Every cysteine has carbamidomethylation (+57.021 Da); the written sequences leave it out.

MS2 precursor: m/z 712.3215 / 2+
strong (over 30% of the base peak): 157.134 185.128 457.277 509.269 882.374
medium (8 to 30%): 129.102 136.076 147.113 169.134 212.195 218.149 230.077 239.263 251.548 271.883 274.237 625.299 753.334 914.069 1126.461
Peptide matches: {"IANDQEEDYQAK": "very high"}
Theoretical neutral mass: 1422.6263 Da
Share of listed intensity explained: 67%
Backbone bonds with an ion: 6 of 11
Source protein: Tropomyosin (TRIADDRAFT_51860, B3RL32)
Explained peaks: 129.102 y1-H2O, 136.076 Y immonium, 147.113 y1, 157.134 a2, 185.128 b2, 218.149 y2, 230.077 ND internal, 509.269 y4, 753.334 y6, 882.374 y7

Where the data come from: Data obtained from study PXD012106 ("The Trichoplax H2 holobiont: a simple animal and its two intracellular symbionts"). Derived from Trichoplax sp. H2. Sample details: material: whole animals. Proteolysis was carried out with trypsin. Instrument: Q Exactive; fragmentation: HCD.